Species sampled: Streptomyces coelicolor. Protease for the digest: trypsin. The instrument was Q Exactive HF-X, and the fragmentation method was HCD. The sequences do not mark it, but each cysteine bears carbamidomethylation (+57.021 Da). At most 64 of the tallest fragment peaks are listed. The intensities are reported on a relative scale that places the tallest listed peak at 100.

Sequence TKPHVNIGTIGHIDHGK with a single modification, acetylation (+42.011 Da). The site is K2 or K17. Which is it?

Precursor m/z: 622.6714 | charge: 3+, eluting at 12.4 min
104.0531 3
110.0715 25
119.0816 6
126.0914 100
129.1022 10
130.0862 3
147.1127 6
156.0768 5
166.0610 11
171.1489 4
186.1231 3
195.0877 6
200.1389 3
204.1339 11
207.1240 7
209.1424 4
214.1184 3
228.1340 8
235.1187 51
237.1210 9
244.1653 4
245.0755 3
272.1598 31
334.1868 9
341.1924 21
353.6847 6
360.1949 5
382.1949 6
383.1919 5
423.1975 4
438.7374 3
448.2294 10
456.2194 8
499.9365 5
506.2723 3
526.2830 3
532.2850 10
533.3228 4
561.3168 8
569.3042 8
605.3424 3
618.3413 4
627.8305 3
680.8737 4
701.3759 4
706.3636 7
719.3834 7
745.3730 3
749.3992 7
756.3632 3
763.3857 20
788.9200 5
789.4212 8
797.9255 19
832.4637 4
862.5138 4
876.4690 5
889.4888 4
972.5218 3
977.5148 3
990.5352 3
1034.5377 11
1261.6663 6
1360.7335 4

TK(ac)PHVNIGTIGHIDHGK, modified at K2. K2 fits b2 at 272.1598, y3 at 341.1924 and y7 at 763.3857; the alternative, K17, fails to.

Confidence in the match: firm, 99%
Fragment matches:
110.0715	imm H
126.0914	imm K(ac)-NH3
129.1022	y1-H2O
130.0862	y1-NH3
147.1127	y1
186.1231	y2-H2O
195.0877	int. GH
200.1389	int. NI-CO
204.1339	y2
207.1240	int. PH-CO
214.1184	int. VN
228.1340	int. NI
235.1187	int. PH
244.1653	a2
272.1598	b2
334.1868	int. PHV
341.1924	y3
353.6847	y6++
360.1949	b6++
382.1949	y7++
423.1975	int. GHID
438.7374	y8++
448.2294	int. PHVN
456.2194	y4
499.9365	y14+++
506.2723	b4
532.2850	y15+++
561.3168	int. PHVNI
569.3042	y5
605.3424	b5
680.8737	y13++
701.3759	b6-H2O
706.3636	y6
719.3834	b6
745.3730	y7-H2O
749.3992	y14++
763.3857	y7
788.9200	y15-H2O++
789.4212	y15-H2O++ iso1
797.9255	y15++
832.4637	b7
876.4690	y8
889.4888	b8
972.5218	b9-H2O
977.5148	y9
990.5352	b9
1034.5377	y10
1261.6663	y12
1360.7335	y13